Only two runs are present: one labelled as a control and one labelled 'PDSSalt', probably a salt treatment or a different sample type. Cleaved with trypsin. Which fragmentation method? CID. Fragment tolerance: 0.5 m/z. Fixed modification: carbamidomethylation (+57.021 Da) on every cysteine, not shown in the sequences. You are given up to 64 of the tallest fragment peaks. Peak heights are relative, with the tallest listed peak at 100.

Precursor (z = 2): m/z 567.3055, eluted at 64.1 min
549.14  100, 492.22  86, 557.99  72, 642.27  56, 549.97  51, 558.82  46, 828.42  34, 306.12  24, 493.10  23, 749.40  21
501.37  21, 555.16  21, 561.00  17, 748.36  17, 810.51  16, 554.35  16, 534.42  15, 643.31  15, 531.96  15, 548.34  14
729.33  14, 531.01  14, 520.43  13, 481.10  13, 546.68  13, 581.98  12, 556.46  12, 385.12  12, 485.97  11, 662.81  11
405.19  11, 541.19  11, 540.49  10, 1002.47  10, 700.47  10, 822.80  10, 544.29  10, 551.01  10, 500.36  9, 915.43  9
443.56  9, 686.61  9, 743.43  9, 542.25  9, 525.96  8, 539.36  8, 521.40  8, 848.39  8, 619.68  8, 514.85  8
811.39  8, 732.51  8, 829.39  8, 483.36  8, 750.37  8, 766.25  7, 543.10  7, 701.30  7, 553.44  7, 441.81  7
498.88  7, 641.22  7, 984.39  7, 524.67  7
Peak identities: 306.12: y3 +SSL, 405.19: y4 +V, 492.22: y5 +S, 749.40: y8 +DAA, 848.39: y9 +V, 385.12: b4, 500.36: b5 +D, 642.27: b7 +AA, 729.33: b8 +S, 828.42: b9 +V, 915.43: b10 +S, 1002.47: b11 +S, 984.39: b11-H2O, 557.99: prec-H2O(2+), 493.10: y5 iso1, 643.31: b7 iso1, 750.37: y8 iso1, 829.39: b9 iso1
Interpretation: TALVDAASVSSL
P(correct): 99%
Next best: none found
Mods: none; Bonds covered: 8 of 11